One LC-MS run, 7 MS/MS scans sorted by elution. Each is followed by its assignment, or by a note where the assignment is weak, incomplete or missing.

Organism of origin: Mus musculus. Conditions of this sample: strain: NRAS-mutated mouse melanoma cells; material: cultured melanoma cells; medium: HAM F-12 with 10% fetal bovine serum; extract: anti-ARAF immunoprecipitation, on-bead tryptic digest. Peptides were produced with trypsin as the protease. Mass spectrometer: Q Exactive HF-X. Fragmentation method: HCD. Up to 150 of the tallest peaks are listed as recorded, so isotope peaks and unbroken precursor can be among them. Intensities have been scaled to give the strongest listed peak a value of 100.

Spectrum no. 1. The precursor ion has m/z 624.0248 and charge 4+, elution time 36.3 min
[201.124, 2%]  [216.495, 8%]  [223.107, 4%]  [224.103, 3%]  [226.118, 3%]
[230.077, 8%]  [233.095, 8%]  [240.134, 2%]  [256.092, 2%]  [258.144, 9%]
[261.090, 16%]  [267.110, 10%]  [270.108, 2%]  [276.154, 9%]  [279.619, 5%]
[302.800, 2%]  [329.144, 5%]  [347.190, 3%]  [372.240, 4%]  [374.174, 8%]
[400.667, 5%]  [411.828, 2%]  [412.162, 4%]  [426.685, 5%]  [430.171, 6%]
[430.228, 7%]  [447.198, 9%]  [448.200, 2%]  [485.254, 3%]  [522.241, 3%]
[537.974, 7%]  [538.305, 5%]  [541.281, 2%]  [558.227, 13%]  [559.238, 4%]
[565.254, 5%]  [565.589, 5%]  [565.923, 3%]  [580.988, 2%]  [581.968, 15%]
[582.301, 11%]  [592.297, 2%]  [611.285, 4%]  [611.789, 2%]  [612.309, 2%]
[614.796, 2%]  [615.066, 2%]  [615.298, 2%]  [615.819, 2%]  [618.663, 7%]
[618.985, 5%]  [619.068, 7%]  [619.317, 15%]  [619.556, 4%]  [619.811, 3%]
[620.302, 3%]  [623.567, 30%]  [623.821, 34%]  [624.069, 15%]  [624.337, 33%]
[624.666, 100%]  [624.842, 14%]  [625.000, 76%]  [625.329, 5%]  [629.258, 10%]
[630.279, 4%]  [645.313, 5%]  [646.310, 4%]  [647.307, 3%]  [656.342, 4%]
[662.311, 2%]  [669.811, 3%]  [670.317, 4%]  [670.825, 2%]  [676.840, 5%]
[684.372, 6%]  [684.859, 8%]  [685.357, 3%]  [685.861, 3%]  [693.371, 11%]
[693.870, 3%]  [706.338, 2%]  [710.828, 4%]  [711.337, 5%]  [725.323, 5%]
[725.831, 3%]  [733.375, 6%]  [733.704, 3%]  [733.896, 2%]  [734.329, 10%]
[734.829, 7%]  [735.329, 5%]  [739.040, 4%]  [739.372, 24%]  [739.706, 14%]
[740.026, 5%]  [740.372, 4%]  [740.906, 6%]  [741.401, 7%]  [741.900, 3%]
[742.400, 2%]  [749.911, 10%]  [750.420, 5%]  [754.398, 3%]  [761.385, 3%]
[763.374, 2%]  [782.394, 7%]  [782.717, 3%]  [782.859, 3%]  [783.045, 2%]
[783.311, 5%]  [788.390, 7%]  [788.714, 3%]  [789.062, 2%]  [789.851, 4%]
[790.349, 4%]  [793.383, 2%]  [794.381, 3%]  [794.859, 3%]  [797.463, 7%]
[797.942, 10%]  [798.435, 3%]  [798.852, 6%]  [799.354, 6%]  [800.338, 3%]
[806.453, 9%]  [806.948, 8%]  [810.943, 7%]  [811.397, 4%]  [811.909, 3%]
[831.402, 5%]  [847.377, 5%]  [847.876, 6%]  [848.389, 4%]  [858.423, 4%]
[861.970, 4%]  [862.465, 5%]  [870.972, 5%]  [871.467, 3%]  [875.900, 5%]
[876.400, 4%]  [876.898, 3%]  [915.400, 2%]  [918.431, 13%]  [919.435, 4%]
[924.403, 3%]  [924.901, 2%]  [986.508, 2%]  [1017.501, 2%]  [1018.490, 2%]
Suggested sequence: HEYQANGPEDLNRTC[+305.0682]IAEK, 80% / other, 20%
Ions assigned:
  558.227 b4
  629.258 b5
  734.329 y10(2+)
  267.110 b2
  276.154 y2
  258.144 y2-H2O
  734.829 y10(2+)+i
  430.171 b3
  847.876 y12(2+)+i
  798.852 y11(2+)
  799.354 y11(2+)+i
  400.667 b7(2+)
  875.900 y13(2+)
  565.254 y12(3+)
  847.377 y12(2+)
  783.311 b7-NH3
  725.323 y10-H2O(2+)
  735.329 y10(2+)+2i
  565.589 y12(3+)+i
  279.619 b4(2+)
  412.162 b3-H2O
  790.349 y11-NH3(2+)
  876.400 y13(2+)+i
  789.851 y11-H2O(2+)
  725.831 y10-H2O(2+)+i
  800.338 b7
  876.898 y13(2+)+2i
  565.923 y12(3+)+2i
  924.403 y14-NH3(2+)
  347.190 y3
  924.901 y14-NH3(2+)+i

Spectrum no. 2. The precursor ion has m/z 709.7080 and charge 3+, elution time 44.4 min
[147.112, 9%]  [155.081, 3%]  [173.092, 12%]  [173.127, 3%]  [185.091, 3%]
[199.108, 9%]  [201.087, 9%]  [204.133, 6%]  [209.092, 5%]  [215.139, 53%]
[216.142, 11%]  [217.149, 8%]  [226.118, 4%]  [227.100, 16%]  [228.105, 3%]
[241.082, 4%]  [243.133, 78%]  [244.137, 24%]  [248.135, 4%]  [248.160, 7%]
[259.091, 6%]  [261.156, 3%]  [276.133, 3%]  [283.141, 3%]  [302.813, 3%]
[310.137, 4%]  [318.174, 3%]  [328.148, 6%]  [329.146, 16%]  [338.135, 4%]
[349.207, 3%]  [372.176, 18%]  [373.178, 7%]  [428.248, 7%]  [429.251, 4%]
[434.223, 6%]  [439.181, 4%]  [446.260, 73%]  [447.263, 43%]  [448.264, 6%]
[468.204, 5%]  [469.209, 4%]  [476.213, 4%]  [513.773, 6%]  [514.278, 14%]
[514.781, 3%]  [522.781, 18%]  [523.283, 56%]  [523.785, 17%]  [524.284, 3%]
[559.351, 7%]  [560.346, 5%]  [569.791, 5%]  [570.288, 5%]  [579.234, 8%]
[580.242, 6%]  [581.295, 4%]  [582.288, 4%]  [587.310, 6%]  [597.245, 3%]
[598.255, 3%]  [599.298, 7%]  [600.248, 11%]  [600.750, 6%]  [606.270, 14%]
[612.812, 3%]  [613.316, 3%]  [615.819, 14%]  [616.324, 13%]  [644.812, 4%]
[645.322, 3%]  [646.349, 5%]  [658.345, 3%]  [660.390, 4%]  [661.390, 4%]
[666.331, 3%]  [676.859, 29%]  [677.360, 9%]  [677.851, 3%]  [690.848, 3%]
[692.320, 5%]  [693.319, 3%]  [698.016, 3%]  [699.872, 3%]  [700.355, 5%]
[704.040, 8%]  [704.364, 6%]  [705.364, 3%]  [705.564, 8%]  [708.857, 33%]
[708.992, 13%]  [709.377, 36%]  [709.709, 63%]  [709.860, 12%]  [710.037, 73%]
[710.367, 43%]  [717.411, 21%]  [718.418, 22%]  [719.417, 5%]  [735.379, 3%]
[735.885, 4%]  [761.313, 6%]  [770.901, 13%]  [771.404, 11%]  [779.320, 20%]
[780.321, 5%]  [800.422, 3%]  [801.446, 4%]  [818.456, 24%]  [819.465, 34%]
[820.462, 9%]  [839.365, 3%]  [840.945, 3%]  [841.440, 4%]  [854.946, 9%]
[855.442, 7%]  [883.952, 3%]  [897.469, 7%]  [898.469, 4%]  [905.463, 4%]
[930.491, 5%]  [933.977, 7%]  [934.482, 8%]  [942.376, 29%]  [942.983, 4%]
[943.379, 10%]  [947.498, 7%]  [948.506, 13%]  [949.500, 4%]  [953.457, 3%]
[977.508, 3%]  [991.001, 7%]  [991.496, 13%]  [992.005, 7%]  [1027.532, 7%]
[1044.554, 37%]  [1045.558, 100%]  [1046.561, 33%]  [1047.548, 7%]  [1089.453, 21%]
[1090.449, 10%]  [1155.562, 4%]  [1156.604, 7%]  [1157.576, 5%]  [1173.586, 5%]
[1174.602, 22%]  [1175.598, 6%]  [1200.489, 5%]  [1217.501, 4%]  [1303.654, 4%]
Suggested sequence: SRPIWYVGRDPAAAPATGNK, 80% / other, 20%
Ions assigned:
  615.819 b10(2+)
  770.901 b14(2+)
  991.496 b19(2+)+i
  616.324 b10(2+)+i
  771.404 b14(2+)+i
  147.112 y1
  854.946 b16(2+)
  934.482 b18(2+)+i
  855.442 b16(2+)+i
  992.005 b19(2+)+2i
  897.469 y10
  991.001 b19(2+)
  933.977 b18(2+)
  587.310 y6
  905.463 b17(2+)
  898.469 y10+i
  735.885 b13(2+)+i
  699.872 b12(2+)
  318.174 y3
  735.379 b13(2+)
  800.422 y9
  261.156 y2
  658.345 y7

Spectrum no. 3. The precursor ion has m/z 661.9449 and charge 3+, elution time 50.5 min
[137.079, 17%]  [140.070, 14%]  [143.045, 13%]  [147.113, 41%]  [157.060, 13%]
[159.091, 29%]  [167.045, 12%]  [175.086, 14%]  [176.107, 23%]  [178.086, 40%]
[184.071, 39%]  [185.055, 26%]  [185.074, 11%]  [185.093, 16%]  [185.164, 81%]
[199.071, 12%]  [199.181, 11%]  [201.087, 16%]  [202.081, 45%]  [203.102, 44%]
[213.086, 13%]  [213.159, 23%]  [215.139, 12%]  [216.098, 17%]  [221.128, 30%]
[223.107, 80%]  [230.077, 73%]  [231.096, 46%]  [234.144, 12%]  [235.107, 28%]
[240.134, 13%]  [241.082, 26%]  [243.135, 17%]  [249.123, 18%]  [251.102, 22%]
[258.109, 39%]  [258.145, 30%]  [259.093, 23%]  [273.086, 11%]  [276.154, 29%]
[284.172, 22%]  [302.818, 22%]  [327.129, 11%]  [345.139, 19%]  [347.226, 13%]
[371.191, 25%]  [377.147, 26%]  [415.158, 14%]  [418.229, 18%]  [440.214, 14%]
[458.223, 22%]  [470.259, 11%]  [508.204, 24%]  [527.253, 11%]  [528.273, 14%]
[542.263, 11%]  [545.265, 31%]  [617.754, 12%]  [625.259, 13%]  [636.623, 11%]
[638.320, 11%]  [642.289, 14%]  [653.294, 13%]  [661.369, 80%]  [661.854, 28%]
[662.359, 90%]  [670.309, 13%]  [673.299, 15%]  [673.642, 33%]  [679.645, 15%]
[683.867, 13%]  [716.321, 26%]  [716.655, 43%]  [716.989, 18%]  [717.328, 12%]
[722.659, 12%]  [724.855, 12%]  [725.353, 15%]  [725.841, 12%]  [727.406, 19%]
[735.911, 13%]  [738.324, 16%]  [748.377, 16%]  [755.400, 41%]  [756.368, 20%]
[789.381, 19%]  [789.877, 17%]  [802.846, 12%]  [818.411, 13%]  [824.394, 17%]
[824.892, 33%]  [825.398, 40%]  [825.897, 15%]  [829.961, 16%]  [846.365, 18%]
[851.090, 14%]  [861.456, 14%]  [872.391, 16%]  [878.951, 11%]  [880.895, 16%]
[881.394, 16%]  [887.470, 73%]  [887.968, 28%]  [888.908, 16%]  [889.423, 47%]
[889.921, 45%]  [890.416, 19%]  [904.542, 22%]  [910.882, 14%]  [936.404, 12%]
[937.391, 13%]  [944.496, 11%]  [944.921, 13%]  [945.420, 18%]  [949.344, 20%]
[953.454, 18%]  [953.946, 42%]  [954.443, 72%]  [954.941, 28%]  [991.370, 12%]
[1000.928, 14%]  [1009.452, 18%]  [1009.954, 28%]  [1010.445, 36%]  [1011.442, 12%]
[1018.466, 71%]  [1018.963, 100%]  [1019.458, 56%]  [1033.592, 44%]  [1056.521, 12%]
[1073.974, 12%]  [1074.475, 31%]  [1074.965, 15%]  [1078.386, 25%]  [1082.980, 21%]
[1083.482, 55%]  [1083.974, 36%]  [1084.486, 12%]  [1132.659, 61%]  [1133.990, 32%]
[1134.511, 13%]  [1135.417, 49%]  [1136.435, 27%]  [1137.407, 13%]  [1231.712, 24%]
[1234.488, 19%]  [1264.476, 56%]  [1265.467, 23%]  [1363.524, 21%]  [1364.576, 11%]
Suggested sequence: YSGAELVWC[+305.0682]QEEHK, 40% / other, 60%
Ions assigned:
  223.107 a2
  1264.476 y7
  147.113 y1
  159.091 immonium W
  1078.386 y6
  508.204 b5
  251.102 b2
  284.172 y2
  1363.524 y8
  910.882 y13(2+)
  670.309 y5
  653.294 y5-NH3
  542.263 y4

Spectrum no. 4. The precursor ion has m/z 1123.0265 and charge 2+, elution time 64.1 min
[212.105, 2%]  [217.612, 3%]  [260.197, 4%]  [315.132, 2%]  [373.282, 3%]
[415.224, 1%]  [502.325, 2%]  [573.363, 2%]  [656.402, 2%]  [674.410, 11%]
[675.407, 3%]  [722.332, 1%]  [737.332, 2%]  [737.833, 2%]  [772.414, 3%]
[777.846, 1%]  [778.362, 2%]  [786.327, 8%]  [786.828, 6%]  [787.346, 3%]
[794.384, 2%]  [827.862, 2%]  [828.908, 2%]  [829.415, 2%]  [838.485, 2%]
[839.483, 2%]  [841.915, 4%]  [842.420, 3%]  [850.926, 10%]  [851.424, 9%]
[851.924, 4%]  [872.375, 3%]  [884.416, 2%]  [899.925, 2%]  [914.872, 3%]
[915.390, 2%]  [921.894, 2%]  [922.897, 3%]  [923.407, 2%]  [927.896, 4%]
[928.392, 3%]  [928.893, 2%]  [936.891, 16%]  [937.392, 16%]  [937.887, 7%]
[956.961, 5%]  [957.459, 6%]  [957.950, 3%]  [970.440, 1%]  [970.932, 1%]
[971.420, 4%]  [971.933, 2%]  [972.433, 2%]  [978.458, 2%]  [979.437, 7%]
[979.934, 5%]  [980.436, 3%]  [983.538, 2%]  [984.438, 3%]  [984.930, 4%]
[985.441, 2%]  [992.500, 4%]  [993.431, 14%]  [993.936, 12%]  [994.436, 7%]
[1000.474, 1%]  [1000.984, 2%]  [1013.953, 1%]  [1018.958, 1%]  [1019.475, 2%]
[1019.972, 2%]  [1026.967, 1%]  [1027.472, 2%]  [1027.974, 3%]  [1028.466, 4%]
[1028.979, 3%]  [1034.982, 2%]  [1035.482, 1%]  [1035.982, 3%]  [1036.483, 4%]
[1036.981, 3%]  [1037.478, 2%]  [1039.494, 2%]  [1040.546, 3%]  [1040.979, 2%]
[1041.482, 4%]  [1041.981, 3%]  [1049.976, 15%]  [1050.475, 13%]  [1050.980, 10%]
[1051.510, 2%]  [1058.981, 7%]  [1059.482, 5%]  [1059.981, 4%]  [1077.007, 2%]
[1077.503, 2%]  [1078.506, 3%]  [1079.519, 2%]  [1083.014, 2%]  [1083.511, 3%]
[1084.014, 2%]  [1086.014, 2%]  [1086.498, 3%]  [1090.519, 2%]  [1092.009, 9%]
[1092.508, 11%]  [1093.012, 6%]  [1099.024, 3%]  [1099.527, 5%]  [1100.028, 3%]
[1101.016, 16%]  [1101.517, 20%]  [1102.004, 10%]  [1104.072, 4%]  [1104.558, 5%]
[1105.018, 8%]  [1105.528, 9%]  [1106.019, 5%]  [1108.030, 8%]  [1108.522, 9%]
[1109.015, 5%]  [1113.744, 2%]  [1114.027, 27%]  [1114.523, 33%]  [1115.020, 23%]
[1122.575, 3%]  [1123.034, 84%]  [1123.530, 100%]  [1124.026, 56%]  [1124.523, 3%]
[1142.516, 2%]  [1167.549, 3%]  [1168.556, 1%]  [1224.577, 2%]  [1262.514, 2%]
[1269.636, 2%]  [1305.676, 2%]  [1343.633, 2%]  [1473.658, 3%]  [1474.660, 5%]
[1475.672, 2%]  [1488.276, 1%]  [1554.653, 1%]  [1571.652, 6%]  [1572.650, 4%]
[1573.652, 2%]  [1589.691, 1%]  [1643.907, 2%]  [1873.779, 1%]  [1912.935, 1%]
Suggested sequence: GSTSPDLLMHQGPPDTAEIIK, carrying a calcium ion in place of two protons (+37.947 Da) at an undetermined site, 90%
Ions assigned:
  1123.530 p(2+)+i
  1123.034 p(2+)
  1124.026 p(2+)+2i
  1114.523 p-H2O(2+)+i
  1114.027 p-H2O(2+)
  1115.020 p-H2O(2+)+2i
  937.392 b18(2+)+i
  936.891 b18(2+)
  1049.976 b20(2+)
  993.431 b19(2+)
  1050.475 b20(2+)+i
  993.936 b19(2+)+i
  674.410 y6
  850.926 y15(2+)
  1050.980 b20(2+)+2i
  851.424 y15(2+)+i
  786.327 b15(2+)
  937.887 b18(2+)+2i
  994.436 b19(2+)+2i
  786.828 b15(2+)+i
  1571.652 b15
  957.459 y17(2+)+i
  956.961 y17(2+)
  1474.660 y13
  984.930 b19-NH3(2+)
  1041.482 b20-NH3(2+)
  851.924 y15(2+)+2i
  927.896 b18-H2O(2+)
  841.915 y15-H2O(2+)
  1572.650 b15+i
  260.197 y2
  928.392 b18-H2O(2+)+i
  1041.981 b20-NH3(2+)+i
  373.282 y3
  675.407 y6+i
  1078.506 y10
  872.375 b17(2+)
  842.420 y15-H2O(2+)+i
  984.438 b19-H2O(2+)
  1167.549 b11
  1124.523 p(2+)+3i
  1086.014 y20-NH3(2+)
  1079.519 y10+i
  656.402 y6-H2O
  1040.979 b20-H2O(2+)
  1475.672 y13+i
  1224.577 b12
  827.862 b16-H2O(2+)
  502.325 y4
  928.893 b18-H2O(2+)+2i
  1343.633 y12
  315.132 b4-H2O
  1039.494 b10
  573.363 y5
  737.833 y13(2+)
  884.416 b9-H2O
  794.384 y14(2+)
  1000.984 y18(2+)+i
  1573.652 b15+2i
  899.925 y16-NH3(2+)
  1912.935 y17
  1168.556 b11+i
  1000.474 y18(2+)
  1554.653 b15-NH3

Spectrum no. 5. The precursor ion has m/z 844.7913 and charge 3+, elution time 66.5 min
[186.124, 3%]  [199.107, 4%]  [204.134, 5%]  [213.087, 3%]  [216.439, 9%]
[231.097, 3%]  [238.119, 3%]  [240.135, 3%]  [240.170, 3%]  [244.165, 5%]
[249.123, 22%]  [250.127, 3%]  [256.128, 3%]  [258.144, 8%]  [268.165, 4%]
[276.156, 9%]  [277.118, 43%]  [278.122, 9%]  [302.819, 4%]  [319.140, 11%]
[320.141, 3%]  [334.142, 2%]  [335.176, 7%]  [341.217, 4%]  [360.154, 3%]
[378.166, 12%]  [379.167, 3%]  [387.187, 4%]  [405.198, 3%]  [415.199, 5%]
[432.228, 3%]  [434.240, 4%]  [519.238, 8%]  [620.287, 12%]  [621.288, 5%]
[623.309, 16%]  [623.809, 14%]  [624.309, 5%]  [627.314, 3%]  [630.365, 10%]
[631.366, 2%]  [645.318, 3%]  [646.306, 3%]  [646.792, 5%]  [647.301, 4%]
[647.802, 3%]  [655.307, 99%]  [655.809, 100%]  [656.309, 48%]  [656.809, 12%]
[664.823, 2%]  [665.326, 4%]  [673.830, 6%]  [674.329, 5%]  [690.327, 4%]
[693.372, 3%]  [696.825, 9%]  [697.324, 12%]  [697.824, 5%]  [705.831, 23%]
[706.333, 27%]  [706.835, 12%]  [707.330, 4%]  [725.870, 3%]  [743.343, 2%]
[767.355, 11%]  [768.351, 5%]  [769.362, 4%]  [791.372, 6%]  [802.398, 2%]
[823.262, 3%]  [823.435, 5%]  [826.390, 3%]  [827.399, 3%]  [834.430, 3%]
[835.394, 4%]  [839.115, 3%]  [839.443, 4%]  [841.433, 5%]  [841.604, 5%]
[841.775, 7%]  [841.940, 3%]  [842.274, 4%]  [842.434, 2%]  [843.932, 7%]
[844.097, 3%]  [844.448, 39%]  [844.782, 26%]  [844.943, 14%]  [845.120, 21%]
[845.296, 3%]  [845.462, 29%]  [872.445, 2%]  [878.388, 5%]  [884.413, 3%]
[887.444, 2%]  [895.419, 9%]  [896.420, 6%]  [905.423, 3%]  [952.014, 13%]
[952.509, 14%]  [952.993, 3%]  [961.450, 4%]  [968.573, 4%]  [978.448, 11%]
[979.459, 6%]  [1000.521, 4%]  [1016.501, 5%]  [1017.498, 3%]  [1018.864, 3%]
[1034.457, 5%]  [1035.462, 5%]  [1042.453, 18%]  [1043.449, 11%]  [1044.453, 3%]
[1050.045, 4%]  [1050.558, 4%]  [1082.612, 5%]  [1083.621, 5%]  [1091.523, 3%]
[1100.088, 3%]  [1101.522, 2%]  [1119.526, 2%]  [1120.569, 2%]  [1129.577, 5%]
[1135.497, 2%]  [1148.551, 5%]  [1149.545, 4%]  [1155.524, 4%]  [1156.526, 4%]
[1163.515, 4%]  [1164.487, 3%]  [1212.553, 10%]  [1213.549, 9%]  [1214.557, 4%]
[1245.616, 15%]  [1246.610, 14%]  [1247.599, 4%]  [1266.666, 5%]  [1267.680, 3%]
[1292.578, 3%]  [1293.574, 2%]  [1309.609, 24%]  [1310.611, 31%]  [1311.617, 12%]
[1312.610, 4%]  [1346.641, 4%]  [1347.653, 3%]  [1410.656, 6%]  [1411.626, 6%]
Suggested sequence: RNITLSLVANPSHLEAADPVVMGK, 60% / other, 40%
Ions assigned:
  845.462 p(3+)+2i
  844.782 p(3+)
  845.120 p(3+)+i
  952.509 b18(2+)+i
  952.014 b18(2+)
  630.365 y6
  335.176 y3
  1083.621 b10+i
  1016.501 y10
  1266.666 y12
  823.435 b15(2+)
  1082.612 b10
  1129.577 y11
  204.134 y2
  1050.045 b20(2+)
  434.240 y4
  1000.521 b19(2+)
  968.573 b9
  839.443 p-NH3(3+)+i
  839.115 p-NH3(3+)
  1017.498 y10+i
  186.124 y2-H2O
  725.870 y14(2+)
  1267.680 y12+i
  693.372 b13-H2O(2+)
  631.366 y6+i
  887.444 y9

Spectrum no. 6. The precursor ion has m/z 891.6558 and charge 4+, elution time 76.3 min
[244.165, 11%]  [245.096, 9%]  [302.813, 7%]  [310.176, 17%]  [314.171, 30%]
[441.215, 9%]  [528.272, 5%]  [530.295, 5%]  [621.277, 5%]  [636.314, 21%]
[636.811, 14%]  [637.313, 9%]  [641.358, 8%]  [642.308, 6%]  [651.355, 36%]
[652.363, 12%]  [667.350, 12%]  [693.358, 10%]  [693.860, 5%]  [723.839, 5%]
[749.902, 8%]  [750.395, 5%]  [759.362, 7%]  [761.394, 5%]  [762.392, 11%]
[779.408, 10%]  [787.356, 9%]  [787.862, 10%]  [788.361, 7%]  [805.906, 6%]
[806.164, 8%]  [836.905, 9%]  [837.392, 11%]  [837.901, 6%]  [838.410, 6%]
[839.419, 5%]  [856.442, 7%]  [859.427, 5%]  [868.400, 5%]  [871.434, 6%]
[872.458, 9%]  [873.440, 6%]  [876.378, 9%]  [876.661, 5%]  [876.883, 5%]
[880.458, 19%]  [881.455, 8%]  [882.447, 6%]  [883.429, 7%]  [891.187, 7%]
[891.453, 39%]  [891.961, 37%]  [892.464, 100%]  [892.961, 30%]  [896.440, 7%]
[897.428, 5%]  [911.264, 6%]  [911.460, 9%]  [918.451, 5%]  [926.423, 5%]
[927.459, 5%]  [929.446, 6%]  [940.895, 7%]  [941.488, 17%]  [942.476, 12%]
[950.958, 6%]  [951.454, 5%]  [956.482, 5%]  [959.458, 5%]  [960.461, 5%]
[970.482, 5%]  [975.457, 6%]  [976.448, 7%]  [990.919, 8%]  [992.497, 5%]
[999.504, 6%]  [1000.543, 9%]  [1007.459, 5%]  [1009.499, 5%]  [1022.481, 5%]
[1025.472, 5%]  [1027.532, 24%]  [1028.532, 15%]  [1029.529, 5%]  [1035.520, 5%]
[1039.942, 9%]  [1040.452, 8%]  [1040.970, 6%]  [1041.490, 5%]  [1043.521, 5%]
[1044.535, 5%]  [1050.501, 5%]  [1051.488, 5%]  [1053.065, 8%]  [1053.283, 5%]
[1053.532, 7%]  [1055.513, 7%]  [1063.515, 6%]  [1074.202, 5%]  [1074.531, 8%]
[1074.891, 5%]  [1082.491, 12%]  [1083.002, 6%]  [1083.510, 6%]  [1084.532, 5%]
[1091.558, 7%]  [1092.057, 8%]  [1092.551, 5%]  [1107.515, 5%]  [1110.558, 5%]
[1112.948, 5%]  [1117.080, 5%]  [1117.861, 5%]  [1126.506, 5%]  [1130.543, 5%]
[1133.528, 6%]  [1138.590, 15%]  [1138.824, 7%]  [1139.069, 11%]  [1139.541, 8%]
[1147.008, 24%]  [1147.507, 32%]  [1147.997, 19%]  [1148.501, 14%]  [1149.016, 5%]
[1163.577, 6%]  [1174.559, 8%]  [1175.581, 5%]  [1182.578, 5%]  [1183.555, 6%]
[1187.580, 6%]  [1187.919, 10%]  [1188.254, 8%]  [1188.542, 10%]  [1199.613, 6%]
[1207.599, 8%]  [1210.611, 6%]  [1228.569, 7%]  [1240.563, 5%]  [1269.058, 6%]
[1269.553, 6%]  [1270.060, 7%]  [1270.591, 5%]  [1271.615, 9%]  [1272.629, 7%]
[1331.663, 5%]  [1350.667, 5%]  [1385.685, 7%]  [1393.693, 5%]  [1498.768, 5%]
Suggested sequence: DVVVDLVC[+47.9847]YRRNGHNEMDEPM[+15.9949]FTQPLMYK, 30% / other, 70%
Ions assigned:
  651.355 y5
  1147.507 b19(2+)+i
  314.171 b3
  1027.532 y8
  1147.008 b19(2+)
  636.314 y10(2+)
  880.458 y7
  310.176 y2
  1028.532 y8+i
  636.811 y10(2+)+i
  652.363 y5+i
  1082.491 b18(2+)
  762.392 y6-NH3
  837.392 y20(3+)
  1188.542 p(3+)
  779.408 y6
  441.215 y3
  1271.615 y10
  637.313 y10(2+)+2i
  881.455 y7+i
  641.358 b6
  1174.559 y9
  1272.629 y10+i
  1270.060 b21(2+)+2i
  1269.553 b21(2+)+i
  1083.002 b18(2+)+i
  1269.058 b21(2+)
  1083.510 b18(2+)+2i
  1009.499 y8-H2O
  528.272 b5
  1029.529 y8+2i
  959.458 b16(2+)

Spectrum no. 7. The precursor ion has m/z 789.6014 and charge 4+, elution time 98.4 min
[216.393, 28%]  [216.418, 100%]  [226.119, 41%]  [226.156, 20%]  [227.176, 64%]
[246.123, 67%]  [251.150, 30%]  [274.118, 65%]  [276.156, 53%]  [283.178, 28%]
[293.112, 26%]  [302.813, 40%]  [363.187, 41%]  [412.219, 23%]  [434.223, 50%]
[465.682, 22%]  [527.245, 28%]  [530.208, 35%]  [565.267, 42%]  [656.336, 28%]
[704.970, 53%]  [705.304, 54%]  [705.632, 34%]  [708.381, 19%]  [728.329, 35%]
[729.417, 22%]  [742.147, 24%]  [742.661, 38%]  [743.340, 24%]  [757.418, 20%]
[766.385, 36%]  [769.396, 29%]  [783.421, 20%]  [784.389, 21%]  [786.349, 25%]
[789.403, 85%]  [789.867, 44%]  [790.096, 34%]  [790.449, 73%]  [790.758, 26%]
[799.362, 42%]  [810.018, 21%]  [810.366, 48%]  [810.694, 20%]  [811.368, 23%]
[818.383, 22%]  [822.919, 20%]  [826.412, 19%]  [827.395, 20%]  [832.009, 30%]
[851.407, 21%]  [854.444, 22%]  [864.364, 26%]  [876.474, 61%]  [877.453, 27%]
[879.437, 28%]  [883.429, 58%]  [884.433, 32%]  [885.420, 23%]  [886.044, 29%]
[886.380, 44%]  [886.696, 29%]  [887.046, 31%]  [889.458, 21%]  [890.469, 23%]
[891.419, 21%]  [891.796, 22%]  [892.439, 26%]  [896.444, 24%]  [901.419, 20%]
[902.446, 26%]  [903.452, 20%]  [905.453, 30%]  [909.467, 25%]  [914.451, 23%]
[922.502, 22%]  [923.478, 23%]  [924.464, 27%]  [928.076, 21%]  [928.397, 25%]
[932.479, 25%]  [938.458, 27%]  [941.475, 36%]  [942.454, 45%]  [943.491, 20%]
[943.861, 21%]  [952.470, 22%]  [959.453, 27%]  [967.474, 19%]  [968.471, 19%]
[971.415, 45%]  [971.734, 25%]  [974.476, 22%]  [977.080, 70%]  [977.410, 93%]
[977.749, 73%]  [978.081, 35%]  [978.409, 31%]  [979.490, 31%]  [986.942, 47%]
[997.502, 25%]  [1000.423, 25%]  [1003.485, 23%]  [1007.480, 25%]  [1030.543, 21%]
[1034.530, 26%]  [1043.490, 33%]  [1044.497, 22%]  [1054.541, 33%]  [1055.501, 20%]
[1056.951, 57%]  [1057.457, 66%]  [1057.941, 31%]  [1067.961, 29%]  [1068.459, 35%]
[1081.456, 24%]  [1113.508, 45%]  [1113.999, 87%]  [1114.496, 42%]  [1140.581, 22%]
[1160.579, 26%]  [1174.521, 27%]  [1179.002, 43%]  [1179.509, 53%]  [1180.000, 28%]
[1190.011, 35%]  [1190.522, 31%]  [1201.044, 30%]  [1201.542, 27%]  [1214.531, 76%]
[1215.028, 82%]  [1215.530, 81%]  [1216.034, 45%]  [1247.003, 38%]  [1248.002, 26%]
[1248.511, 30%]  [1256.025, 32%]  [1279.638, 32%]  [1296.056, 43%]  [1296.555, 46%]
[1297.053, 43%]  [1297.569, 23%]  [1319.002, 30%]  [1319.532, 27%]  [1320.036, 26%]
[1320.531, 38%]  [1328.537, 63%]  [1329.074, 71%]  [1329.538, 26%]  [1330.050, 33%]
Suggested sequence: LISWYDNEYGYSNRVVDLMAYMASKE and a calcium ion in place of two protons (+37.947 Da), position not fixed by the fragments, 40% / other, 60%
Ions assigned:
  977.410 y24(3+)+i
  1215.028 b20(2+)+i
  1215.530 b20(2+)+2i
  1214.531 b20(2+)
  977.749 y24(3+)+2i
  977.080 y24(3+)
  1057.457 b17(2+)+i
  227.176 b2
  1328.537 y22(2+)
  1056.951 b17(2+)
  276.156 y2
  1179.509 b19(2+)+i
  434.223 y4
  1296.555 b21(2+)+i
  1113.508 b18(2+)
  1216.034 b20(2+)+3i
  886.380 y22(3+)+i
  1297.053 b21(2+)+2i
  1296.056 b21(2+)
  1179.002 b19(2+)
  565.267 y5
  799.362 y7
  363.187 y3
  1247.003 y21(2+)
  1320.531 y22-H2O(2+)+2i
  978.081 y24(3+)+3i
  728.329 y6
  1043.490 y9
  886.044 y22(3+)
  1180.000 b19(2+)+2i
  1319.532 y22-H2O(2+)
  1320.036 y22-H2O(2+)+i
  1044.497 y9+i
  967.474 y17(2+)